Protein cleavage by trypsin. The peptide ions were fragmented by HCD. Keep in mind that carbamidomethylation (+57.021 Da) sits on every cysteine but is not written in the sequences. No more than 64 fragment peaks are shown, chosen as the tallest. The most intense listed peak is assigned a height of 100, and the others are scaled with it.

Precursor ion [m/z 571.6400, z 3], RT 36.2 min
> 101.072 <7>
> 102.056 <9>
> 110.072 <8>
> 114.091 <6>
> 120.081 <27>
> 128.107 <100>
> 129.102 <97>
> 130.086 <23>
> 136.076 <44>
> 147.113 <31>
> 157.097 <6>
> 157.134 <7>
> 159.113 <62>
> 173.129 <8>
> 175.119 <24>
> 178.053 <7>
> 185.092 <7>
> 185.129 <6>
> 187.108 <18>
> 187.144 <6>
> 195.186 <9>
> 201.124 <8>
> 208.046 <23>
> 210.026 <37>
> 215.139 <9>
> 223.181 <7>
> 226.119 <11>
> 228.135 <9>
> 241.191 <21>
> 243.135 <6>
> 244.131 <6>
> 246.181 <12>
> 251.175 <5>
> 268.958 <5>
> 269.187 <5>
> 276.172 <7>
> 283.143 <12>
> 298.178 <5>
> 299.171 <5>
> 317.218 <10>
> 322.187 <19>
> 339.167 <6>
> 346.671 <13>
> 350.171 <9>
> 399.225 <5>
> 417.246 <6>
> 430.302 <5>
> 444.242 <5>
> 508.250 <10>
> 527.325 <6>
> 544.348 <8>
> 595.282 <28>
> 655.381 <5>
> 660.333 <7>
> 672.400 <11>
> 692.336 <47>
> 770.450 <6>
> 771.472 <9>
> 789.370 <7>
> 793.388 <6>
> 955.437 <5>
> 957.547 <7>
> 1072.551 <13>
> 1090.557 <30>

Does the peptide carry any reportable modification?
Yes, the peptide has carbamylation on the N-terminus.

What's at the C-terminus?
The residue is lysine (K).

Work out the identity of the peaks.
147.113 is y(1) +K | 246.181 is y(2) +V | 317.218 is y(3) +A | 159.113 is y(3)^2 | 430.302 is y(4) +L | 544.348 is y(5) +N | 672.400 is y(6) +Q | 771.472 is y(7) +V | 957.547 is y(9) +GE | 157.097 is b(1) +[Carbamyl]-L | 399.225 is b(3) +LE | 130.086 is y(1)-17 | 655.381 is y(6)-17 | 129.102 is a(1) | 299.171 is internal NLA | 101.072 is imm Q | 102.056 is imm E

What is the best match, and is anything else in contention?
[Carbamyl]-LLEDKNGEVQNLAVK, 90%